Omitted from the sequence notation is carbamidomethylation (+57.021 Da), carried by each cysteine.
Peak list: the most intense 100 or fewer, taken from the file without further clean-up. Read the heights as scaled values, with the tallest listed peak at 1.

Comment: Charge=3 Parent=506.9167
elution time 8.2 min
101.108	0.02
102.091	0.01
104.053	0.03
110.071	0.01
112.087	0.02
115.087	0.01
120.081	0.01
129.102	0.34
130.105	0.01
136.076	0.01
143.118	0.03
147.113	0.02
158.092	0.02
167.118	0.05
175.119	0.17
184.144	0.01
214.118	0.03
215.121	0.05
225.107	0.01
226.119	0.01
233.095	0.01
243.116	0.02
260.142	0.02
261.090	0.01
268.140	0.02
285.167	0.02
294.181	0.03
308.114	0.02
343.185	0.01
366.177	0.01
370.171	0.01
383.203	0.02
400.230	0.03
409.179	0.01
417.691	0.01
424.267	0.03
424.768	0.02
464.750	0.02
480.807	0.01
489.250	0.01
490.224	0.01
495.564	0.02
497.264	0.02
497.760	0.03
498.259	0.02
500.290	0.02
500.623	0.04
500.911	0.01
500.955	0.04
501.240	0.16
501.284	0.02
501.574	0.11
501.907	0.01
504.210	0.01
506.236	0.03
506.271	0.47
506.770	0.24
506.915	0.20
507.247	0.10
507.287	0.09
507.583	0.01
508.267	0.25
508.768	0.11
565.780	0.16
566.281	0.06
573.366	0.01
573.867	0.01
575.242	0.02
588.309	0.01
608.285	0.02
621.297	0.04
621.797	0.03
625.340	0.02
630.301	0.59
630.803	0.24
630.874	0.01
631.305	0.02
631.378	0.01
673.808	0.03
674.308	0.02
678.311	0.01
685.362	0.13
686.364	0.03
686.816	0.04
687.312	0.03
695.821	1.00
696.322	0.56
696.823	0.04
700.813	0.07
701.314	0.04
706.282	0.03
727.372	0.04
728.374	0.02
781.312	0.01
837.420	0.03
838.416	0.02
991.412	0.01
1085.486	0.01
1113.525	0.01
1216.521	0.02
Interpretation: KMEDSSRPSTPQR (prob. 99%)
Mods: none
Monoisotopic mass: 1517.7256 Da
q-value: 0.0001
From protein: Leiomodin-2 (LMOD2, Q6P5Q4)
Protein positions: 507-519
Residues the ladder does not order: S6-R7, S9-T10, P11-Q12
Ion assignments:
101.108  a1
104.053  immonium M
112.087  immonium R-NH3
158.092  y1-NH3
175.119  y1
226.119  int(PQ)
233.095  int(ME-CO)
243.116  b2-NH3
260.142  b2
261.090  int(ME)
285.167  y2-H2O
343.185  y6++
383.203  y3-NH3
400.230  y3
409.179  b7-NH3++
417.691  b7++
464.750  y8++
500.911  precursor-H2O+++
501.240  precursor-NH3+++
501.574  precursor-NH3+++ isotope
501.907  precursor-NH3+++ 2nd isotope
504.210  b4
506.915  precursor+++
507.247  precursor+++ isotope
507.583  precursor+++ 2nd isotope
565.780  y10++
566.281  y10++ isotope
588.309  y5
621.297  y11-H2O++
621.797  y11-H2O++ isotope
630.301  y11++
630.803  y11++ isotope
631.305  y11++ 2nd isotope
685.362  y6
686.364  y6 isotope
686.816  y12-H2O++
687.312  y12-H2O++ isotope
695.821  y12++
696.322  y12++ isotope
696.823  y12++ 2nd isotope
1113.525  y10-NH3

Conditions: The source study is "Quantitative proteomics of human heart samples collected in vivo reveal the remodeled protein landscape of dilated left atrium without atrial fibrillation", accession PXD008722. Species of origin: Homo sapiens. Digestion protease: trypsin. Instrument = Q Exactive; fragmentation = HCD.